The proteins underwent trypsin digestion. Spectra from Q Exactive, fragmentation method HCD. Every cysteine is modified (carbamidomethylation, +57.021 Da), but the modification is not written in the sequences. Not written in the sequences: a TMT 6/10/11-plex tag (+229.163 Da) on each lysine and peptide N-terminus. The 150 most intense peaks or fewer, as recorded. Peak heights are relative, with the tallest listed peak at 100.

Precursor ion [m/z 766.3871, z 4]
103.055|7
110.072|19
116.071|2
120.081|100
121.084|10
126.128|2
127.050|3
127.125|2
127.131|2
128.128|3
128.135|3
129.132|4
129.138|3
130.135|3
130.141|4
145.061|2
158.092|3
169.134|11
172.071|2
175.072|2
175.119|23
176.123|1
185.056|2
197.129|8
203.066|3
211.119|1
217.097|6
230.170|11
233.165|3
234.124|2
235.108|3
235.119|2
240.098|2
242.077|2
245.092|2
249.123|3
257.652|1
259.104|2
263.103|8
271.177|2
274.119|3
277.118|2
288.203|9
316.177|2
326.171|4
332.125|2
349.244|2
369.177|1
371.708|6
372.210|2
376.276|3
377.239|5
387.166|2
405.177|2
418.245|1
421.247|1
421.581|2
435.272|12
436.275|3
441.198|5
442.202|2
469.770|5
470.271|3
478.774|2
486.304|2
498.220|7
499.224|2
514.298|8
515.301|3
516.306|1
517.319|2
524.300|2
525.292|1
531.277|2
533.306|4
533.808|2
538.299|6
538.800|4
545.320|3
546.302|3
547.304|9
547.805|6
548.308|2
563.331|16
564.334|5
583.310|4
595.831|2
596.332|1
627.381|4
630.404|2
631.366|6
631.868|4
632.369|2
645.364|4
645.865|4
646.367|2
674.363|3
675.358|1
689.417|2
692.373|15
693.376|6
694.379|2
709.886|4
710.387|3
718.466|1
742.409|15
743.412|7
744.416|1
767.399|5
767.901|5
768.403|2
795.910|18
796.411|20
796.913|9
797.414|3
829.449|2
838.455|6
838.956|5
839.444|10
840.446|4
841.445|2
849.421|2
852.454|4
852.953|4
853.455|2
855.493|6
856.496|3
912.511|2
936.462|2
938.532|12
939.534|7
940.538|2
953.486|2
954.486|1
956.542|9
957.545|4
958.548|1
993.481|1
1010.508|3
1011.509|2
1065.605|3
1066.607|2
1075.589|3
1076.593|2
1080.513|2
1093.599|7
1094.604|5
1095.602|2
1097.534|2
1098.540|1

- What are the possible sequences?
  FHLDLTHPVEDGIFDSGNFEQFLR
Reliability: 0.99
Other contenders: n/a

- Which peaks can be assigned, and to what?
  immonium F	120.08
y1	175.12
b12++ iso1	796.41
immonium H	110.07
b12++	795.91
y4	563.33
b4	742.41
y5	692.37
y3	435.27
b6-H2O	938.53
int PV-CO	169.13
cleaved tag	230.17
y6	839.44
immonium F iso1	121.08
y2	288.20
b7++	547.30
b12++ iso2	796.91
b6	956.54
int FD	263.10
b2	514.30
int PV	197.13
int PVEDG	498.22
b6-H2O iso1	939.53
b7	1093.60
b4 iso1	743.41
b5	855.49
b7-H2O++	538.30
y5 iso1	693.38
b4++	371.71
b7++ iso1	547.81
y4 iso1	564.33
b1	377.24
int PVED	441.20
b6-H2O++	469.77
b7 iso1	1094.60
b9++	645.36
b6 iso1	957.55
tag reporter	129.13
y6 iso1	840.45
b9++ iso1	645.87
b13++	852.45
int PVE	326.17
b13++ iso1	852.95
b7-H2O++ iso1	538.80
b10++	709.89
tag reporter	130.14
b3	627.38
y8	1010.51
b5 iso1	856.50
b10++ iso1	710.39
y1-NH3	158.09
b2 iso1	515.30
b12++ iso3	797.41
y4-NH3	546.30
y3 iso1	436.28
int DS	203.07
a7	1065.61
int FD-CO	235.11
b7-H2O	1075.59
tag reporter	128.14
tag reporter	128.13
tag reporter	129.14
y5-H2O	674.36
y4-H2O	545.32
b6-H2O++ iso1	470.27
int FE-CO	249.12
tag reporter	130.14
int SG-H2O	127.05
b13++ iso2	853.46
y2-NH3	271.18
b6-H2O iso2	940.54
y8 iso1	1011.51
int DS-H2O	185.06
int SG	145.06
tag reporter	127.13
y7	953.49
a1	349.24
int FE	277.12
int DS-CO	175.07
int HP	235.12
int SGN	259.10
y5 iso2	694.38
int PVEDG iso1	499.22
b8++	595.83
tag reporter	127.13
b7++ iso2	548.31
a2	486.30
b4++ iso1	372.21
y9	1097.53
b7-H2O iso1	1076.59
tag reporter	126.13
int FEQ-H2O	387.17
y7-NH3	936.46
a7 iso1	1066.61
int GN	172.07
b7 iso2	1095.60
b6++	478.77
b9++ iso2	646.37
y6 iso2	841.45
y9-NH3	1080.51
int PVED iso1	442.20
int FEQ	405.18
b2 iso2	516.31
b6 iso2	958.55
y8-NH3	993.48
y1 iso1	176.12
b4 iso2	744.42
y9 iso1	1098.54
b8++ iso1	596.33
y3-NH3	418.25
b2++	257.65
y7 iso1	954.49

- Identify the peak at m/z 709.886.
  The ion b10++ accounts for m/z 709.886: the first 10 residues (FHLDLTHPVE), charge 2+.